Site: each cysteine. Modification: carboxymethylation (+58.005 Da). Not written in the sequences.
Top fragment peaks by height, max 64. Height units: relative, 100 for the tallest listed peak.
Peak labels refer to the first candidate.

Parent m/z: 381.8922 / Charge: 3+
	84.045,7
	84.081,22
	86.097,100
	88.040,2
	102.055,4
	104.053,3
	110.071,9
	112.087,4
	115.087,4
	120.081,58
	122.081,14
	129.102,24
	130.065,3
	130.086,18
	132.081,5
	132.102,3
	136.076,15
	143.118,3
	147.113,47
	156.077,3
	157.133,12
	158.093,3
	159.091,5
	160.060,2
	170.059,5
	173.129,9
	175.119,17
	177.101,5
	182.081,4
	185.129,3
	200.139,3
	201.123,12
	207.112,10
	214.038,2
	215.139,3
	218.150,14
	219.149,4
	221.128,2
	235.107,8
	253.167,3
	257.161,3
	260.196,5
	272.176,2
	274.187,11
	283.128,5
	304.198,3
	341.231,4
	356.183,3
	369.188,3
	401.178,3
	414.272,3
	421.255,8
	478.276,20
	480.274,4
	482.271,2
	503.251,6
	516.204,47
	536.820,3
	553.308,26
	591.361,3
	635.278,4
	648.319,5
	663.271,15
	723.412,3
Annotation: 175.119 (y1 +R), 274.187 (y2 +V), 421.255 (y3 +F), 478.276 (y4 +G), 591.361 (y5 +L), 480.274 (y8++ +RPD), 536.820 (y9++ +L), 185.129 (b2 +AL), 341.231 (b3 +R), 553.308 (b5 +PD), 723.412 (b7 +LG), 158.093 (y1-NH3), 257.161 (y2-NH3), 157.133 (a2), 369.188 (int. RPD), 482.271 (int. LRPD), 86.097 (imm(L/I)), 88.040 (imm(D)), 112.087 (imm(R-NH3)), 120.081 (imm(F))
Best hit: ALRPDLGFVR [secure, 99%]
Modified residues: none
Formula: C52H86N16O13
Precursor error: -1.1 ppm
Order taken from the database: P4-D5

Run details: Species listed for the study: Callithrix jacchus and Mus musculus. Proteolysis was carried out with trypsin. Instrument: Q Exactive HF-X, HCD.